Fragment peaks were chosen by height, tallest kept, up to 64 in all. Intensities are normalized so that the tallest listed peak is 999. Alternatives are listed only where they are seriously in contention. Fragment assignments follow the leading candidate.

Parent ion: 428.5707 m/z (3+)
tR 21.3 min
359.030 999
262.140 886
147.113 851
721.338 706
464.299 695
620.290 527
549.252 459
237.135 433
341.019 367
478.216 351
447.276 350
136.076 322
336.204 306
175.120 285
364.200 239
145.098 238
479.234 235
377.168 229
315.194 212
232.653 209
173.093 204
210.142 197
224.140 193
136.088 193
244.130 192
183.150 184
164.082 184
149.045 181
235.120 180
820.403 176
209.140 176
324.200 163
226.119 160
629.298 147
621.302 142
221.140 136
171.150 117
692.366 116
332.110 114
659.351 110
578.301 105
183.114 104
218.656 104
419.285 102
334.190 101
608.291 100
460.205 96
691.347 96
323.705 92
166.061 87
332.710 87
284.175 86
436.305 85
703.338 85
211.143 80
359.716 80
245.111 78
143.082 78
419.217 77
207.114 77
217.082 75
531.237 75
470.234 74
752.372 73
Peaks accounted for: 147.113 (y1 +K); 262.140 (y2 +D); 377.168 (y3 +D); 478.216 (y4 +T); 549.252 (y5 +A); 620.290 (y6 +A); 721.338 (y7 +T); 820.403 (y8 +V); 479.234 (y9²⁺ +H); 578.301 (y11²⁺ +VV); 464.299 (b4); 232.653 (b4²⁺); 332.710 (b6²⁺ +VT); 244.130 (y2-H2O); 245.111 (y2-NH3); 460.205 (y4-H2O); 531.237 (y5-H2O); 470.234 (y9-H2O²⁺); 211.143 (b2-NH3); 447.276 (b4-NH3); 224.140 (b4-NH3²⁺); 323.705 (b6-H2O²⁺); 324.200 (b6-NH3²⁺); 359.716 (b7-NH3²⁺); 436.305 (a4); 143.082 (internal-AA); 145.098 (internal-TA-CO); 173.093 (internal-TA); 209.140 (internal-VH-CO); 217.082 (internal-TD); 237.135 (internal-VH); 332.110 (internal-TDD); 336.204 (internal-VVH)
Best candidate: KVVHVTAATDDK
Est. probability: 0.99
PTMs: none
Molecular formula: C55H94N16O19
Calculated monoisotopic mass: 1282.6881 Da
Precursor error: +1.7 ppm
Backbone bonds with an ion: 10 of 11
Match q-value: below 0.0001
Protein: Transcription factor BTF3 (101747148, A0A8R2C9N9)
Residues: 26-37
Organism: Bombyx mori
Neutral mass: 1282.690 Da

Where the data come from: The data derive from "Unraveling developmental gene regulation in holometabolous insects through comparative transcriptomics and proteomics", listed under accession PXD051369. Organism: Bombyx mori. Sample details: material: whole animal; time: pupa, day 3 post-pupation; stage: pupa. Proteins were digested with trypsin. Precursors were fragmented using HCD; instrument: Orbitrap Exploris 480.